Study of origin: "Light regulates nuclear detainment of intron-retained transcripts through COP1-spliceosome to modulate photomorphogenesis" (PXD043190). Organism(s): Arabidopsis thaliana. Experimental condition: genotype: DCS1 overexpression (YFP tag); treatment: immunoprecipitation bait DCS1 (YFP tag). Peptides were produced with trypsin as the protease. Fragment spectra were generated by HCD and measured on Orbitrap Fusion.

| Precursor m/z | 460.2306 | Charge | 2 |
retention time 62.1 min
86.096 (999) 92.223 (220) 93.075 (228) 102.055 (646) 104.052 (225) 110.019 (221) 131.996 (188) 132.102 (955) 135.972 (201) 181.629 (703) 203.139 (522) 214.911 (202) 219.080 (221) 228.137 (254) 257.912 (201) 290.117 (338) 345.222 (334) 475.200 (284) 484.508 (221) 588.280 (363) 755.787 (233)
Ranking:
- AM[Oxidation]AANLEAL 0.99
PTMs: oxidation on M2; Molecular formula: C38H66N10O14S; Theoretical neutral mass: 918.4481 Da; Precursor mass error: -1.5 ppm; Share of listed intensity explained: 59%; Bond coverage: 6 of 8; Neutral mass: 918.447 Da; Peptide ends: one end was not made by the enzyme; Order not shown by the fragments: A1-M2, A4-N5
Peak labels: imm. L/I = 86.10, imm. E = 102.06, imm. M = 104.05, y1 = 132.10, y2 = 203.14, b2 = 219.08, b3 = 290.12, b5 = 475.20, b6 = 588.28